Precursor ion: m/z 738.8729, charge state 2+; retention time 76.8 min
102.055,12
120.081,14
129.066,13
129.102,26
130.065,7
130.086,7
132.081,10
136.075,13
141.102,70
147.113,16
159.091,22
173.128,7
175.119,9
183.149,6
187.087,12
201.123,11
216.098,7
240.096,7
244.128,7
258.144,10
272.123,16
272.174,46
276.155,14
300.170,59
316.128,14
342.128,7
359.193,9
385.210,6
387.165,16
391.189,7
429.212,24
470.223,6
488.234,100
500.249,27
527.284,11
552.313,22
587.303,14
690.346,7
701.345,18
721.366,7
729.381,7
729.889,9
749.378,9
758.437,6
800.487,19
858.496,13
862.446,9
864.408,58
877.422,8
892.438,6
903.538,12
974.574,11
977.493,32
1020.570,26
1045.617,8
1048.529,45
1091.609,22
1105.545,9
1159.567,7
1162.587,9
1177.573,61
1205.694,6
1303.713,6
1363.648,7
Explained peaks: y1 +K 147.113; y2 +E 276.155; y4 +PD 488.234; y5 +V 587.303; y6 +N 701.345; y7 +Y 864.408; y8 +I 977.493; y9 +A 1048.529; y10 +E 1177.573; y11 +W 1363.648; b2 +IW 300.170; b3 +E 429.212; b4 +A 500.249; y1-H2O 129.102; y1-NH3 130.086; y2-H2O 258.144; y4-H2O 470.223; y10-H2O 1159.567; a2 272.174; int WE 316.128; int PDE 342.128; int WEA 387.165; E immonium 102.055; Y immonium 136.075; W immonium 159.091
Proposed sequence: IWEAIYNVPDEK
Est. probability: 0.99
Elemental formula: C69H101N15O21
Precursor mass error: +1.1 ppm
Cleavages seen: 10 of 11
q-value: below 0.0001

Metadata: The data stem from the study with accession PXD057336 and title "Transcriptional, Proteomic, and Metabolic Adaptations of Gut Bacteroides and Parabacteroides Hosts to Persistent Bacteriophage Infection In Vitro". Enzyme: trypsin. Acquisition details: instrument Orbitrap Exploris 480, fragmentation HCD.